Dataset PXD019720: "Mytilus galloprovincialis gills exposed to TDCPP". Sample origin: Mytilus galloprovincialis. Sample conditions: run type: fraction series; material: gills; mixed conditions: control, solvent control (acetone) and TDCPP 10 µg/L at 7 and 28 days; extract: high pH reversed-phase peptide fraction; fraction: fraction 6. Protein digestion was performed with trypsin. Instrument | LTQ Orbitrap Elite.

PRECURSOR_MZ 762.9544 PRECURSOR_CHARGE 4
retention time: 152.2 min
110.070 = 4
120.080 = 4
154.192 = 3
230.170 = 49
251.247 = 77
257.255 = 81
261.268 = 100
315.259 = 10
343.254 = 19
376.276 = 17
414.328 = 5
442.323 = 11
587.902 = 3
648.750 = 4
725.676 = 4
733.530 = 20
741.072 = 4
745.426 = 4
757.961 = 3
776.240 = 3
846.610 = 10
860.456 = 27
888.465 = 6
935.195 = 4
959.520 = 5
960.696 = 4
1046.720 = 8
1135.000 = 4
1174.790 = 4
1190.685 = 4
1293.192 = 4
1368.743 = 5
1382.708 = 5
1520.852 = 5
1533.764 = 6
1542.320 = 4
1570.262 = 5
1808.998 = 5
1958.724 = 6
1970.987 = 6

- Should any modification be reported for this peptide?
  Yes, report a TMT 6/10/11-plex tag on the N-terminus, a TMT 6/10/11-plex tag on K9, a TMT 6/10/11-plex tag on K19 and a TMT 6/10/11-plex tag on K20.

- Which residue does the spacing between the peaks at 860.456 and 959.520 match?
  The distance between the peaks is 99.064, which fits the residue mass of valine (V), 99.068.

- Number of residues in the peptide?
  The peptide has 20 residues.

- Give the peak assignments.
  376.276 = y1 +K(tmt) | 733.530 = y2 +K(tmt) | 846.610 = y3 +L | 1046.720 = y5 +SL | 1174.790 = y6 +Q | 587.902 = y6 2+ | 343.254 = b1 +(tmt)-L | 442.323 = b2 +V | 745.426 = b5 +SSE | 860.456 = b6 +D | 959.520 = b7 +V | 888.465 = b13 2+ | 315.259 = a1 | 414.328 = a2 | 230.170 = tag ion

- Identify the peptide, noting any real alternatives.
  (tmt)-LVSSEDVGK(tmt)DEASVQSLLK(tmt)K(tmt) 0.99